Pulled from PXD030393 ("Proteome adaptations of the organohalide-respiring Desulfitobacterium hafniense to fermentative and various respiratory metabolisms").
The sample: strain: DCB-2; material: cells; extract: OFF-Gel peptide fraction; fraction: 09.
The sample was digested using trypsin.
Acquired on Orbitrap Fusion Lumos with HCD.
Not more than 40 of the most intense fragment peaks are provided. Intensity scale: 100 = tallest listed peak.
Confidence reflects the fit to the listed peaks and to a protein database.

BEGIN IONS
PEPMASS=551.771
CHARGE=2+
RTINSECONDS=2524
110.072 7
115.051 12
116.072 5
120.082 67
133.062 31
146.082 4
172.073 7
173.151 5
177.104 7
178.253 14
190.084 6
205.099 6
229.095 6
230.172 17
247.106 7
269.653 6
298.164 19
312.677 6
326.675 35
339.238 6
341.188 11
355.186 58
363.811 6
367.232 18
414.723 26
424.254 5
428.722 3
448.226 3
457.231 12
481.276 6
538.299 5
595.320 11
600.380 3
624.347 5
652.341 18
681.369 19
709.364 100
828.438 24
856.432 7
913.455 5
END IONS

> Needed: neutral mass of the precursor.
1101.527 Da, the result of (m/z minus 1.00728) times 2.

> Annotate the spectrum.
y2 (133.06); y3 (190.08); y4 (247.11); b1 (367.23); b2 (424.25); b3 (481.28); b4 (538.30); b5 (595.32); b6 (652.34); b6 2+ (326.68); b7 (709.36); b7 2+ (355.19); b8 (856.43); b8 2+ (428.72); b9 (913.46); b9 2+ (457.23); y2-H2O (115.05); y3-H2O (172.07); y4-H2O (229.10); b9-H2O 2+ (448.23); a1 (339.24); a6 (624.35); a7 (681.37); a8 (828.44); internal GF-CO (177.10); internal GF (205.10); imm H (110.07); imm F (120.08); intact tag (230.17)

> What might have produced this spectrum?
[+229.1629]-HGGGGGGFGGGG [99%]